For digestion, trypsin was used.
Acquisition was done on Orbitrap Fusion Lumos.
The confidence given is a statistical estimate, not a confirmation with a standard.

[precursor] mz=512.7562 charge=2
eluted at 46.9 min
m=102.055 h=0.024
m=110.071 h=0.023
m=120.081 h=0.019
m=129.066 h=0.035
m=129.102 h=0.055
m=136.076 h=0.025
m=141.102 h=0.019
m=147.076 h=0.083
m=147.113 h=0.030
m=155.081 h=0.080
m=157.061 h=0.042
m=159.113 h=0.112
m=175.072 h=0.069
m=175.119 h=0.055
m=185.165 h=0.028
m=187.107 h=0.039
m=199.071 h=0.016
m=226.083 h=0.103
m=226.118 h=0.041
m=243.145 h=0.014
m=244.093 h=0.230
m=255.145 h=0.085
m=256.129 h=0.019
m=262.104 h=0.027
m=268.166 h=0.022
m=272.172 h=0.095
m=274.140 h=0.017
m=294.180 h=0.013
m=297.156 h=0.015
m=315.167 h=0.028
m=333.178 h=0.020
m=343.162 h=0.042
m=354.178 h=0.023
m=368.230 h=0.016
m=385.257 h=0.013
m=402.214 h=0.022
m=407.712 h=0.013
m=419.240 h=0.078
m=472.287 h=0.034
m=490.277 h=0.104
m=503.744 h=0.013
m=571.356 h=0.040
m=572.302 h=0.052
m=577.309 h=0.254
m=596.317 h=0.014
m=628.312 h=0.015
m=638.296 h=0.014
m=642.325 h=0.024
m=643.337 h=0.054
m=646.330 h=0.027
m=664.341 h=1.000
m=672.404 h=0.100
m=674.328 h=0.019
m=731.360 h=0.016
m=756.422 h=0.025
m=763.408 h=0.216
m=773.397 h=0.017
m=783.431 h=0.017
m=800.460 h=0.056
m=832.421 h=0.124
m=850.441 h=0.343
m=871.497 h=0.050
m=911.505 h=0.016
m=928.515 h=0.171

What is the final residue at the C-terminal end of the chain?
It is arginine (R).

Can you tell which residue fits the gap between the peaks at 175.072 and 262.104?
Gap 87.032: serine (S), residue mass 87.032.

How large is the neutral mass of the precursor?
1023.498 Da, obtained as 2 × (m/z − 1.00728).

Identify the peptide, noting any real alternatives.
{"SSSVSSAFPR": "99%"}

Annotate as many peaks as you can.
immonium F (120.081), a2 (147.076), b2-H2O (157.061), internal SV-CO (159.113), b2 (175.072), y1 (175.119), internal SV (187.107), b3-H2O (244.093), y2-NH3 (255.145), internal SSV-H2O (256.129), b3 (262.104), y2 (272.172), internal SSV (274.140), b4-H2O (343.162), y3-NH3 (402.214), y3 (419.240), y4 (490.277), y5 (577.309), y6-H2O (646.330), y6 (664.341), y7 (763.408), y8 (850.441)

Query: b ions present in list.
b2 and b3.

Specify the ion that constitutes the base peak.
The ion y6 gives the peak at m/z 664.341; it corresponds to the last 6 residues (SSAFPR), charge 1+.

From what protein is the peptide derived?
Tetratricopeptide repeat protein 29 (g.19467, A0A1B6EWT9, Cuerna arida), residues 536 to 545 (shared; other genes: 1).